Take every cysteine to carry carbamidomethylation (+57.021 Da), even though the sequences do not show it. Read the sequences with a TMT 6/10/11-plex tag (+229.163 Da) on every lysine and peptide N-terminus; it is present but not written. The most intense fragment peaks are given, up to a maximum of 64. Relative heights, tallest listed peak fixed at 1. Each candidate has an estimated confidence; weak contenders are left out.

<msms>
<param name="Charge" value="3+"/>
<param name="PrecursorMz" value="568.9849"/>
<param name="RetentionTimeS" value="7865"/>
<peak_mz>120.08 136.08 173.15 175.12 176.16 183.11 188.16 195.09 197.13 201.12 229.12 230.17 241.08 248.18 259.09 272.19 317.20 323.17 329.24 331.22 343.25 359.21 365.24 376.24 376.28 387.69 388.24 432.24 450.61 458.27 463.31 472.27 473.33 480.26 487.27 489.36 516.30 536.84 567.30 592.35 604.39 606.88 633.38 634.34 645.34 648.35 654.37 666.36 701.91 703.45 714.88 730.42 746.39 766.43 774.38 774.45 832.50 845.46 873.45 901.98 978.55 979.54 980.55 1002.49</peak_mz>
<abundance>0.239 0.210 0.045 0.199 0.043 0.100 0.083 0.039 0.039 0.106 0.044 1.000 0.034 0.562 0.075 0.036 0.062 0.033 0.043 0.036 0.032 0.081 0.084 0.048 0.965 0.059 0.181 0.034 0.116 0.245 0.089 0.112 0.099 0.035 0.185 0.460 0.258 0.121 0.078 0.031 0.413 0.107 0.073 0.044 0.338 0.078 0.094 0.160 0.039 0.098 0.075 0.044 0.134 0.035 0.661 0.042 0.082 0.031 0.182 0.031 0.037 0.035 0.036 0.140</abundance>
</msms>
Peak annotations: {"y1 +K": 376.28, "y2 +I": 489.36, "y3 +D": 604.39, "y4 +V": 703.45, "y5 +E": 832.50, "b1 +S": 317.20, "b2 +A": 388.24, "b3 +Q": 516.30, "b4 +E": 645.34, "b5 +E": 774.38, "b6 +V": 873.45, "b7 +E": 1002.49, "a5": 746.39, "a6": 845.46, "int. EV-CO": 201.12, "int. EV": 229.12, "int. EE-H2O": 241.08, "int. EE": 259.09, "whole tag": 230.17}
Peptide: SAQEEVEVDIK, confident
PTMs: only the fixed ones | Chemical formula: C68[13C]8H127N15[15N]2O26 | Precursor error: -1.1 ppm | Cleavages seen: 10 of 10 | Observed mass: 1703.933 Da | Order not shown by the fragments: none

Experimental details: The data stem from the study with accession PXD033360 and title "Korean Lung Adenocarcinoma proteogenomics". In terms of species, the sample is from Homo sapiens. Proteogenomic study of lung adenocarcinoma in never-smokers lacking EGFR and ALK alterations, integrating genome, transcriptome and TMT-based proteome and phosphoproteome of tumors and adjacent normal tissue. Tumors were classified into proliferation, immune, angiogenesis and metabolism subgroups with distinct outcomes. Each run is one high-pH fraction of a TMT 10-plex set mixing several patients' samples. Sample conditions: material: lung tissue; clinical group: never-smoker lung adenocarcinoma without EGFR or ALK alteration; extract: tryptic peptides, high-pH reversed-phase fraction, global proteome; fraction: 11. The sample was digested using trypsin. The peptide ions were fragmented by HCD; the mass spectrometer was Q Exactive.